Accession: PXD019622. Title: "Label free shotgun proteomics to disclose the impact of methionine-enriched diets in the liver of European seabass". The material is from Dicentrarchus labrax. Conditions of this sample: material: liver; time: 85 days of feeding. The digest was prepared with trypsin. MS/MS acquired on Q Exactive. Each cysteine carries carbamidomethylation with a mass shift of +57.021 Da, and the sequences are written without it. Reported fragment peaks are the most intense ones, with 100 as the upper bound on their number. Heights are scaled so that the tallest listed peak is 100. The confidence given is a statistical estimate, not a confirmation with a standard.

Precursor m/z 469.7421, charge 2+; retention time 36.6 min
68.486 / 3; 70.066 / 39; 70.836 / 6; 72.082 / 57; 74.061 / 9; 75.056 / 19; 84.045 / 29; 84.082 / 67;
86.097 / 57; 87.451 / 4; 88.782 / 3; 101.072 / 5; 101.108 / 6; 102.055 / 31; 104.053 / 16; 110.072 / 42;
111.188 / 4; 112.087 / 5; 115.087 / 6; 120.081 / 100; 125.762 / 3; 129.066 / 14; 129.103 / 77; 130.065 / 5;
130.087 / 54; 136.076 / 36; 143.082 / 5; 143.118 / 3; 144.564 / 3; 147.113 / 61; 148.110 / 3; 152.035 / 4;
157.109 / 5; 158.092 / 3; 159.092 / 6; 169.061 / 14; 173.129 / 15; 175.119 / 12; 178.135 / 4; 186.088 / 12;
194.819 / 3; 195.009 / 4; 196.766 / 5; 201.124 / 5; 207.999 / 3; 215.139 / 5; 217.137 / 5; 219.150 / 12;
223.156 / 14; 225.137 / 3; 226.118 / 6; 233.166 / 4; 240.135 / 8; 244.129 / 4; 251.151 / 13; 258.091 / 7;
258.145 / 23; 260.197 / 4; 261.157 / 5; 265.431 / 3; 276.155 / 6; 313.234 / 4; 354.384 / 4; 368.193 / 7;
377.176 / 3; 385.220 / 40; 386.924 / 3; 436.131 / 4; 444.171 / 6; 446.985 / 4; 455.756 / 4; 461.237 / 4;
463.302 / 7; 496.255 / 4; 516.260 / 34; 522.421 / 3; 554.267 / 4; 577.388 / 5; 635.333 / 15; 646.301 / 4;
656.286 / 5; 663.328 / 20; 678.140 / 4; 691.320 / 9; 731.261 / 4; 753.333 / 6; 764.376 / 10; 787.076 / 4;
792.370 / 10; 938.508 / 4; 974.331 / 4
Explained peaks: 147.113 is y(1) | 276.155 is y(2) | 554.267 is y(4) | 385.220 is b(3) | 516.260 is b(4) | 663.328 is b(5) | 792.370 is b(6) | 129.103 is y(1)-H2O | 130.087 is y(1)-NH3 | 258.145 is y(2)-H2O | 368.193 is b(3)-NH3 | 646.301 is b(5)-NH3 | 635.333 is a(5) | 764.376 is a(6) | 84.045 is immonium E-H2O | 84.082 is immonium K-NH3 | 86.097 is immonium L/I | 101.108 is immonium K | 102.055 is immonium E | 104.053 is immonium M | 112.087 is immonium R-NH3 | 120.081 is immonium F
ID: RLDMFEK
Assignment confidence: high, 85%
Not ruled out: anything else (very low, 15%)
Backbone bonds with an ion: 4 of 6 | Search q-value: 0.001 | Protein match: 26S proteasome non-ATPase regulatory subunit 1 (psmd1, A0A8C4GRV3) | Precursor neutral mass: 937.470 Da